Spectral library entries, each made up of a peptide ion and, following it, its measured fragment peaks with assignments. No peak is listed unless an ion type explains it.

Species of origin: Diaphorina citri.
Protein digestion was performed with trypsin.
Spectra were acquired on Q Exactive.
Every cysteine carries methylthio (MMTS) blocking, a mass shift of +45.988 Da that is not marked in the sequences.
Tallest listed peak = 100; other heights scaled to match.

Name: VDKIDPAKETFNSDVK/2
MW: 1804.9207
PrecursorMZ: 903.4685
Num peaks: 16
129.102 98 y1-18
130.087 13 y1-17
147.113 22 y1
244.129 16 internal DK
246.182 59 y2
357.215 16 internal DKI
456.284 30 b4
562.292 18 y5
571.311 99 b5
796.427 42 y14^2+
810.397 20 y7
853.943 20 y15^2+
894.468 33 parent-18^2+
1235.629 100 y11
1350.663 57 y12
1560.768 43 b14
Match confidence: near certain

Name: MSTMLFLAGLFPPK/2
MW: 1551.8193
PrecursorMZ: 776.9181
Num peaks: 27
120.081 44 immonium F
129.102 39 y1-18
130.086 6 y1-17
143.118 5 internal GL-28
147.112 12 y1
171.112 5 internal GL
191.084 4 a2
201.070 7 b2-18
205.100 6 internal TM-28
215.084 5 internal TM-18
217.136 6 internal ML-28
233.094 7 internal TM
242.149 8 internal LAG
244.166 21 y2
245.130 8 internal ML
261.157 9 internal LF
302.117 30 b3-18
320.127 18 b3
341.218 100 y3
433.158 6 b4-18
488.288 14 y4
658.388 26 y6
711.324 7 b6
729.427 18 y7
842.512 17 y8
989.584 29 y9
1102.663 16 y10
Match confidence: near certain

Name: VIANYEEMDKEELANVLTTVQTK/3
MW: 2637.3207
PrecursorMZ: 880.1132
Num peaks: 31
185.165 100 a2
186.087 16 internal AN
186.124 14 internal NV-28
197.127 8 internal LT-18
201.124 6 internal TV
213.160 63 b2
214.119 7 internal NV
215.139 8 internal LT
243.133 7 internal EL
244.128 6 internal DK
248.160 11 y2
278.114 6 internal NY
284.196 18 b3
299.171 7 internal IAN
329.183 7 internal TVQ
349.149 8 internal ANY
358.208 16 y3-18
359.194 19 y3-17
376.217 23 y3
398.239 16 b4
475.287 13 y4
576.337 27 y5
677.380 67 y6
772.453 11 y7-18
787.451 7 y14^2+
790.467 89 y7
889.537 17 y8
1003.580 31 y9
1074.612 20 y10
1205.078 13 y21-17^2+
1213.590 10 y21^2+
Match confidence: near certain

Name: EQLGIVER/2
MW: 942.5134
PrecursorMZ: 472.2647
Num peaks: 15
72.081 15 immonium V
84.045 36 immonium E-18
86.097 100 immonium L/I
102.055 19 a1
175.119 35 y1
240.098 38 b2-18
258.107 16 b2
287.136 10 y2-17
304.162 9 y2
353.181 12 b3-18
403.226 35 y3
410.206 15 b4-18
516.311 10 y4
573.336 40 y5
686.416 21 y6
Match confidence: near certain

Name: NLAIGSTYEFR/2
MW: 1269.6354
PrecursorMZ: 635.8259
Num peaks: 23
120.081 11 immonium F
136.076 19 immonium Y
157.134 16 internal LA-28
158.093 5 y1-17
175.118 18 y1
185.129 9 internal LA
200.140 91 a2
211.108 16 b2-17
228.134 100 b2
271.175 6 a3
281.161 7 b3-18
282.144 19 b3-17
299.171 57 b3
305.160 6 y2-17
322.187 16 y2
614.297 4 y4
715.348 5 y5
802.374 11 y6
841.384 5 y7-18
859.395 76 y7
972.481 45 y8
1025.509 4 y9-18
1043.516 38 y9
Match confidence: near certain